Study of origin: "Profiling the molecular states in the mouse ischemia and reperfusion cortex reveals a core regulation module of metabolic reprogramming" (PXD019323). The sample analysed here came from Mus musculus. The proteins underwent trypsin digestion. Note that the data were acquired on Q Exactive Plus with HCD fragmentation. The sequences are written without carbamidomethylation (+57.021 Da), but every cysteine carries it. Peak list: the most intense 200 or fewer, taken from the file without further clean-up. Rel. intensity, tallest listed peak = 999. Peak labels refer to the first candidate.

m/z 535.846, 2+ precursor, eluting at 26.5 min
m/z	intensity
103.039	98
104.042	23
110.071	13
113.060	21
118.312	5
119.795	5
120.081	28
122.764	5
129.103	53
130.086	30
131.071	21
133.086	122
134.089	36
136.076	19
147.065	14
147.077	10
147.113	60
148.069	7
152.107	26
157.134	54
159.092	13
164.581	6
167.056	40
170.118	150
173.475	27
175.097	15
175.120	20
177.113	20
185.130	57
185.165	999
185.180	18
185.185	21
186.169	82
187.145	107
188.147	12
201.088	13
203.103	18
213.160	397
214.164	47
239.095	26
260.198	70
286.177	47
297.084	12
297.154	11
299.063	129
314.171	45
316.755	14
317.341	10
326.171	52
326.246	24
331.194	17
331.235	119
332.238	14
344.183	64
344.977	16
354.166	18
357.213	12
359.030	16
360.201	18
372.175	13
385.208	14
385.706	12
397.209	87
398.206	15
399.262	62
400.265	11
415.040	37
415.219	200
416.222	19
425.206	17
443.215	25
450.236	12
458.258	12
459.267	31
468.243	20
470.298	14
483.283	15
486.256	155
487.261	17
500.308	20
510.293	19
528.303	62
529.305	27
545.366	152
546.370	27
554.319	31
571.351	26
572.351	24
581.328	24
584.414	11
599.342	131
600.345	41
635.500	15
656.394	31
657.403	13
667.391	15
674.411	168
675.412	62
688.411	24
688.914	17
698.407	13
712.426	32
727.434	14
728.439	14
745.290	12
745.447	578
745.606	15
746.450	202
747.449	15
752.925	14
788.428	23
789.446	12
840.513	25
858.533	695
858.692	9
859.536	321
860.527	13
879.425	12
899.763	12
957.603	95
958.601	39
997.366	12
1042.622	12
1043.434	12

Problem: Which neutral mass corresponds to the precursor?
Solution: 1069.677 Da, calculated as (m/z − 1.00728) × 2.

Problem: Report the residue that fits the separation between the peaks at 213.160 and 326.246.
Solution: Peak-to-peak difference 113.086; matches leucine or isoleucine (L/I), residue mass 113.084.

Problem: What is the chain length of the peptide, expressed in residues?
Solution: The peptide is 9 residues long.

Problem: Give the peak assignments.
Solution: 129.103 = y1-H2O, 130.086 = y1-NH3, 147.113 = y1, 157.134 = internal IA-CO, 185.130 = internal IA, 185.165 = a2, 186.169 = a2 M+1, 201.088 = internal AE, 213.160 = b2, 214.164 = b2 M+1, 260.198 = y2, 286.177 = internal K[hydroxyisobutyryl]A, 314.171 = internal IAE, 326.171 = internal EK[hydroxyisobutyryl]-H2O, 326.246 = b3, 331.235 = y3, 332.238 = y3 M+1, 344.183 = internal EK[hydroxyisobutyryl], 397.209 = internal AEK[hydroxyisobutyryl]-H2O, 399.262 = internal K[hydroxyisobutyryl]AL, 400.265 = internal K[hydroxyisobutyryl]AL M+1, 415.219 = internal AEK[hydroxyisobutyryl], 416.222 = internal AEK[hydroxyisobutyryl] M+1, 470.298 = y8-H2O++, 486.256 = internal AEK[hydroxyisobutyryl]A, 487.261 = internal AEK[hydroxyisobutyryl]A M+1, 528.303 = internal IAEK[hydroxyisobutyryl], 529.305 = internal IAEK[hydroxyisobutyryl] M+1, 545.366 = y4, 546.370 = y4 M+1, 656.394 = y5-H2O, 657.403 = y5-H2O M+1, 674.411 = y5, 675.412 = y5 M+1, 727.434 = y6-H2O, 745.447 = y6, 746.450 = y6 M+1, 747.449 = y6 M+2, 858.533 = y7, 859.536 = y7 M+1, 957.603 = y8, 958.601 = y8 M+1

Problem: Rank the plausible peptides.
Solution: LVIAEK[hydroxyisobutyryl]ALK
Match confidence: 90%

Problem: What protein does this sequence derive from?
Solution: Ganglioside-induced differentiation-associated protein 1 (Gdap1, O88741), residues 42 to 50.

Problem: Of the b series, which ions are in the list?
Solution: b2 and b3.